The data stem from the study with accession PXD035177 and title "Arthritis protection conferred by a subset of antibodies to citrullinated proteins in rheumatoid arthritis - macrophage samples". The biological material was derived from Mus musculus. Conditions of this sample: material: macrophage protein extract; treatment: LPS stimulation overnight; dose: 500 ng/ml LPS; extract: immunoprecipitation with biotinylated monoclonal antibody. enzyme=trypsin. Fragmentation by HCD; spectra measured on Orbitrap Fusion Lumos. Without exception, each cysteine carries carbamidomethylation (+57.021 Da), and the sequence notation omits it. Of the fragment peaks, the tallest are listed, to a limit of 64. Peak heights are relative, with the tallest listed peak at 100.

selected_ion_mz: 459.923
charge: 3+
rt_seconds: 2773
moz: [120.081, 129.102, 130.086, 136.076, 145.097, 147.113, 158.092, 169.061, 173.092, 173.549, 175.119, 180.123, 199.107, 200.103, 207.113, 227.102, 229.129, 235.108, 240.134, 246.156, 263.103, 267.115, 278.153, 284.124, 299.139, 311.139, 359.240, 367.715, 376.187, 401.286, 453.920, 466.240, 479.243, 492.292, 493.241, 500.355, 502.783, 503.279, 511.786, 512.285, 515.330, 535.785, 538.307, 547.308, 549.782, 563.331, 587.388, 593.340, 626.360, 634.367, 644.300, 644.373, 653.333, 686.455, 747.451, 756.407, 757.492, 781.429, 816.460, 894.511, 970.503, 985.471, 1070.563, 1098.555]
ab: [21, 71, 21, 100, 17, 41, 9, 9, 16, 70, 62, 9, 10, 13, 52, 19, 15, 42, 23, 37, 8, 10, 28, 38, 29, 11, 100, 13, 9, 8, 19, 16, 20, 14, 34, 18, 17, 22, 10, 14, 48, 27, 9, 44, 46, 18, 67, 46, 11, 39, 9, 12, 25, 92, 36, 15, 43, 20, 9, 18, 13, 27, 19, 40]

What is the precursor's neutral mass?
Result 1376.747 Da; calc: (m/z − 1.00728) × 3.

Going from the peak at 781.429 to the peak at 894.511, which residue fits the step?
With a residue mass of 113.084, leucine or isoleucine (L/I) matches the gap of 113.082.

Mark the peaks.
120.081 (immonium F), 129.102 (y1-H2O), 130.086 (y1-NH3), 147.113 (y1), 158.092 (a2), 169.061 (b2-NH3), 278.153 (y2), 453.920 (prec-H2O^3), 466.240 (b5-H2O), 502.783 (y8-H2O^2), 503.279 (y8-NH3^2), 511.786 (y8^2), 538.307 (y4), 547.308 (y9^2), 653.333 (y5), 781.429 (y6), 894.511 (y7), 970.503 (b9-NH3)

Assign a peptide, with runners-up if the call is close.
QGVAQLKDFIMK (confidence 99%)

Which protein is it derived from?
Ras GTPase-activating protein 4 (Rasa4, Q6PFQ7), residues 533 to 544.

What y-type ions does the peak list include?
y1, y2, y4, y5, y6, y7, y8 and y9.